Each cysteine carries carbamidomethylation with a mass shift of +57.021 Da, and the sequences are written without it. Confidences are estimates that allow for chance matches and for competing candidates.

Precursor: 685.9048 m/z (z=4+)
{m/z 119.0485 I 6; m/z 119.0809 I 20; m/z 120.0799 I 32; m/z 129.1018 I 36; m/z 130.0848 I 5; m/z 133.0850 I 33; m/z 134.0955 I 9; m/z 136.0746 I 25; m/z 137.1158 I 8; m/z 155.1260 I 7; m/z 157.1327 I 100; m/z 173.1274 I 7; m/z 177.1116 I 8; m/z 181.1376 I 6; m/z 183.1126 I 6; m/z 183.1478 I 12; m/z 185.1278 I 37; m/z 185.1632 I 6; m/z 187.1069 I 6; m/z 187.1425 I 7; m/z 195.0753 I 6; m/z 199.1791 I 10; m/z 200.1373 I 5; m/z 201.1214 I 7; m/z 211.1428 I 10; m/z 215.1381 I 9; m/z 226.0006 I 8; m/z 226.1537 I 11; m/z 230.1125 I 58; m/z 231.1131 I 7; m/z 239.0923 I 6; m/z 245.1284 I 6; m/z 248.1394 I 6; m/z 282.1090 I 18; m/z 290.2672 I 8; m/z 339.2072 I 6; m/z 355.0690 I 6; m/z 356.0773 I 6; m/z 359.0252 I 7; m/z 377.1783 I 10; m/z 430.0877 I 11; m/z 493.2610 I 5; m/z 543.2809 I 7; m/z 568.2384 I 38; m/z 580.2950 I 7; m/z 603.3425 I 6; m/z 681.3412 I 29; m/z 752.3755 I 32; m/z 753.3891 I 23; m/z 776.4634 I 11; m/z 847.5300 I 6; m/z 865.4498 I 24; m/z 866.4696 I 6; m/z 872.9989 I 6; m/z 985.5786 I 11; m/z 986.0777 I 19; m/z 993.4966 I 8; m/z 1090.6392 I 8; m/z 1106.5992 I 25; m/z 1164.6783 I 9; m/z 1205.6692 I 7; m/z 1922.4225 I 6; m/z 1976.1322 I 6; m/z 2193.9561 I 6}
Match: ALTQFPLPKNLLAKVIQIATSSSTAK
How sure: highly likely
Monoisotopic mass: 2739.5899 Da | Explained intensity: 47% | Bond coverage: 12 of 25 | Organism: Homo sapiens | Observed mass: 2739.590 Da | Order not fixed by the main ion series: A1-L2, T3-Q4, P6-L7, P8-K9, N10-K14, I16-Q17, S22-K26
Assigned peaks: 120.0799 -> imm F; 129.1018 -> y1-H2O+; 130.0848 -> y1-NH3+; 157.1327 -> a2+; 185.1278 -> b2+; 200.1373 -> y2-H2O+; 201.1214 -> y2-NH3+; 377.1783 -> internal TQF; 493.2610 -> y5+; 580.2950 -> y6+; 603.3425 -> y12++; 681.3412 -> y7+; 752.3755 -> y8+; 776.4634 -> y22+++; 865.4498 -> y9+; 872.9989 -> y17++; 985.5786 -> y19++; 986.0777 -> y19++ isotope; 1090.6392 -> y21++; 1106.5992 -> y11+; 1205.6692 -> y12+

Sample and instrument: The sample was obtained from Homo sapiens. Experimental condition: material: primary proximal tubular epithelial cells; method: SILAC spike-in (heavy reference), Q Exactive. Frag. method: HCD.